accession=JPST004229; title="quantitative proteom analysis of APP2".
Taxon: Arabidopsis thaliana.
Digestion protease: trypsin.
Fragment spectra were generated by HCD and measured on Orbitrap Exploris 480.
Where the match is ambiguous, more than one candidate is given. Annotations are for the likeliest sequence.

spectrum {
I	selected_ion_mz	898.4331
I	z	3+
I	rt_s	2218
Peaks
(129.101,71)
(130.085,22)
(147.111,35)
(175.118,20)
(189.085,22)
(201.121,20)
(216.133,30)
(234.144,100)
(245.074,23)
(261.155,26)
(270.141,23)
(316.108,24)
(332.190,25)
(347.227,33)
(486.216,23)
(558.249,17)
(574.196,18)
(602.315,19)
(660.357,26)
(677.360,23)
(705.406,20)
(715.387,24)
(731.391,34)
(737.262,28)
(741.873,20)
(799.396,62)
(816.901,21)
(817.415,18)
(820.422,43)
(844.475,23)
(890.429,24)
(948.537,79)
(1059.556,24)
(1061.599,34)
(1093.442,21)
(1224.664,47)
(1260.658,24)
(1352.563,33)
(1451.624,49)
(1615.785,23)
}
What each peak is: 147.111 (y1 +K); 261.155 (y2 +N); 332.190 (y3 +A); 660.357 (y6 +NTL); 731.391 (y7 +A); 844.475 (y8 +L); 1059.556 (y10 +TN); 1260.658 (y12 +SN); 816.901 (y16(2+)); 189.085 (b2 +TS); 129.101 (y1-H2O); 130.085 (y1-NH3); 1615.785 (y16-NH3); 270.141 (b3-H2O); 486.216 (b5-H2O)
Match: TSVSEPSTGSGAPSSTSNTNLANTLANK
Confidence: fairly confident
Formula: C108H181N33O47 | Monoisotopic mass: 2692.2788 Da | Precursor mass error: -0.5 ppm | Explained intensity: 34% | Cleavages seen: 10 of 27 | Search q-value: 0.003 | Order taken from the database: T1-S2, V3-A12, P13-T16, S17-N18, T19-N20, N23-L25